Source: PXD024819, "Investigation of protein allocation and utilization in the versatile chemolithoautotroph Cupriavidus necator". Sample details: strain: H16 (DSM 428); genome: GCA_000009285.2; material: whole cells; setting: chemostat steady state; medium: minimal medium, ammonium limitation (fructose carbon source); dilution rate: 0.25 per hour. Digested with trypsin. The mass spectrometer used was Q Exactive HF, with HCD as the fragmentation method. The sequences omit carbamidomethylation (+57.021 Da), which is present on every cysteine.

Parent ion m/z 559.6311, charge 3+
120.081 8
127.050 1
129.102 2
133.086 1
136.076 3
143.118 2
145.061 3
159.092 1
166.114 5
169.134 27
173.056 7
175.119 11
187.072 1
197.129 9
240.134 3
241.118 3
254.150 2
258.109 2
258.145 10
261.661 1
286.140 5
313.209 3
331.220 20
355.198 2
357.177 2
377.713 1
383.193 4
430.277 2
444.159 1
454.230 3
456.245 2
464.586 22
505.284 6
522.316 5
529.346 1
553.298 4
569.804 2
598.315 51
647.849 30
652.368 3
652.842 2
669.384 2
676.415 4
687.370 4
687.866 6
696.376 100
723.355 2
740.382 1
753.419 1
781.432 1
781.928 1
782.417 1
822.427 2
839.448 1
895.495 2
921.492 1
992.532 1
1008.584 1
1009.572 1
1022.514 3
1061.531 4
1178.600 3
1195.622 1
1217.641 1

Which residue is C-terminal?
Arginine (R)

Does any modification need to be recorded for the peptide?
Yes. On the peptide: deamidation on N1.

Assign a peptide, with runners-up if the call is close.
N[Deamidated]GLPVGEAVVFFDRR
How sure: confident, 98%

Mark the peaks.
immonium F at 120.081 | a2 at 145.061 | y2++ at 166.114 | internal PV-CO at 169.134 | b2 at 173.056 | y1 at 175.119 | internal GE at 187.072 | internal PV at 197.129 | internal PVG at 254.150 | internal GEA at 258.109 | a3 at 258.145 | b3 at 286.140 | y2-H2O at 313.209 | y2 at 331.220 | a4 at 355.198 | internal VGEA at 357.177 | b4 at 383.193 | internal PVGEA at 454.230 | y12+++ at 464.586 | y8++ at 505.284 | internal PVGEAV at 553.298 | y9++ at 569.804 | y10++ at 598.315 | y11++ at 647.849 | y12-H2O++ at 687.370 | y12-NH3++ at 687.866 | y12++ at 696.376 | y5-NH3 at 723.355 | y5 at 740.382 | y14++ at 781.432 | y14++ 13C at 781.928 | y6-NH3 at 822.427 | y6 at 839.448 | y7-NH3 at 921.492 | y8-NH3 at 992.532 | y10-NH3 at 1178.600 | y10 at 1195.622